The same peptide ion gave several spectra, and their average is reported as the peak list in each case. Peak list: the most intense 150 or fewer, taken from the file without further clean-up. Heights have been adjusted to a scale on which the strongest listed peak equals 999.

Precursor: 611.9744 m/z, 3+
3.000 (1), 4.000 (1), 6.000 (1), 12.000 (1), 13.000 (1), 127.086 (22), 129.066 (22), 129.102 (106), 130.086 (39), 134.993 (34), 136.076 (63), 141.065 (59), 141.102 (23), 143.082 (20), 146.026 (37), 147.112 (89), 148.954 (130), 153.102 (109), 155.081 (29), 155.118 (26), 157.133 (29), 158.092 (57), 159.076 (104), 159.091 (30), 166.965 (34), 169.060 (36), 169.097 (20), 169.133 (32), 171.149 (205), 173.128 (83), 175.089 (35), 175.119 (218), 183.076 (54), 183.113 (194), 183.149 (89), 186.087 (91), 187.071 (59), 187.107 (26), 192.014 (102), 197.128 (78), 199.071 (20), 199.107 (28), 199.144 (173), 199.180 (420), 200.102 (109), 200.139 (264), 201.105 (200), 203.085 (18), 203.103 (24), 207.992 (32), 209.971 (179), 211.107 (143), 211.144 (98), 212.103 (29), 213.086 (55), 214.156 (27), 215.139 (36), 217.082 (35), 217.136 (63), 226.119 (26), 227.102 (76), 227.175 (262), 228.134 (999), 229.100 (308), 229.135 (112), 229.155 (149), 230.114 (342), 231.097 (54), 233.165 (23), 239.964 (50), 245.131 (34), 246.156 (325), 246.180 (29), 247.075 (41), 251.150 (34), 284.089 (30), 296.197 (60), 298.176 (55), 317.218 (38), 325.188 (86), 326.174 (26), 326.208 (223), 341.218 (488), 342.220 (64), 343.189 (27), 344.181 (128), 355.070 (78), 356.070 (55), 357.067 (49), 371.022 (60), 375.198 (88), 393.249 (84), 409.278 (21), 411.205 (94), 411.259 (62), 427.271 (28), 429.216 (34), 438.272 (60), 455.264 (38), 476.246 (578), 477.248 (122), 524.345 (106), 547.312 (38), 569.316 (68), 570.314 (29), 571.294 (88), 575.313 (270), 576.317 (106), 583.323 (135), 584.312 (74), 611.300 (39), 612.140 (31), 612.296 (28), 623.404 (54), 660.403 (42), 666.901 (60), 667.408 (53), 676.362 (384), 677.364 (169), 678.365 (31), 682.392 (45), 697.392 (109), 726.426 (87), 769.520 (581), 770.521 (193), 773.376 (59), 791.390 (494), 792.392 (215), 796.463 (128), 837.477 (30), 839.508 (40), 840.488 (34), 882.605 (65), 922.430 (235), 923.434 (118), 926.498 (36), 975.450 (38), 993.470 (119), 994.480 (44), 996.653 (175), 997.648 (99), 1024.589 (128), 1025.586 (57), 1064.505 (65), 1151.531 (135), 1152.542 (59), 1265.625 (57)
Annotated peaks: {"476.25": "y4", "791.39": "y7", "676.36": "y6", "230.11": "y4-NH3^2", "246.16": "y2", "575.31": "y5", "922.43": "y8", "175.12": "y1", "792.39": "y7 M+1", "677.36": "y6 M+1", "211.11": "b2-H2O", "1151.53": "y11", "477.25": "y4 M+1", "993.47": "y9", "923.43": "y8 M+1", "576.32": "y5 M+1", "375.20": "y3", "571.29": "int. PMLSAA", "1064.51": "y10", "773.38": "y7-H2O", "1152.54": "y11 M+1", "158.09": "y1-NH3", "994.48": "y9 M+1", "975.45": "y9-H2O", "455.26": "int. IPML", "429.22": "int. PMLS", "678.37": "y6 M+2", "326.17": "int. N[Deamidated]IP"}
Possible identities:
  LN[Deamidated]IPMLSAAMDTVTEAR [98%]
PTMs: deamidation on N2 | Elemental formula: C77H132N20O27S2 | Explained intensity: 30% | Bond coverage: 11 of 16 | Source protein: Inosine-5'-monophosphate dehydrogenase (guaB, P0ADG7) | Position in protein: 40-56

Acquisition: Sampled organism(s): Escherichia coli. Ion dissociation was performed by HCD.